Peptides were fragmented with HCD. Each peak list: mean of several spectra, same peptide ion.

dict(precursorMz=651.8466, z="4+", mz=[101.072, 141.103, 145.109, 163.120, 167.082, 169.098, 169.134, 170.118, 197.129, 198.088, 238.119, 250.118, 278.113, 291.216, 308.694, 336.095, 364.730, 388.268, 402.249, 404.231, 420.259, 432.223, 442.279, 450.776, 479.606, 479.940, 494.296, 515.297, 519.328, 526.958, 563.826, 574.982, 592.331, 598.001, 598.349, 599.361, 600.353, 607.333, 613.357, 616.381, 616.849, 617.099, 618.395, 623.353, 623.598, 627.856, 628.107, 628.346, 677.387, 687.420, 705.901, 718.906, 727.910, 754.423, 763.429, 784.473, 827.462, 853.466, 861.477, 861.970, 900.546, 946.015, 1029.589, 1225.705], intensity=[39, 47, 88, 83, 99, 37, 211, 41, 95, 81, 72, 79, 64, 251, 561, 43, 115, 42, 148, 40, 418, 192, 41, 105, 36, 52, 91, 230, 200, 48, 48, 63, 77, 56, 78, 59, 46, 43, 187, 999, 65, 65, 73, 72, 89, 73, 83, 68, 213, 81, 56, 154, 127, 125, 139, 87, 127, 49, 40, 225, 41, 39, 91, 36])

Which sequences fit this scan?
[iTRAQ4plex]-ASEPVK[iTRAQ4plex]EPVQTAQS[Phospho]PAPVEK[iTRAQ4plex] (prob. 98%)

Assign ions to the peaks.
291.216  y1
420.259  y2
519.328  y3
616.381  y4
308.694  y4^2
687.420  y5
784.473  y6
432.223  b3
628.346  b5
900.546  b6
450.776  b6^2
1029.589  b7
515.297  b7^2
563.826  b8^2
1225.705  b9
613.357  b9^2
677.387  b10^2
727.910  b11^2
763.429  b12^2
827.462  b13^2
402.249  y2-H2O
599.361  y4-NH3
718.906  b11-H2O^2
754.423  b12-H2O^2
861.970  b14-H3PO4^2
946.015  b16-H3PO4^2
404.231  a3
600.353  a5
141.103  PA-CO internal
169.098  PA internal
169.134  PV-CO internal
197.129  PV internal
336.095  S[Phospho]PA internal
101.072  Q immonium
145.109  tag ion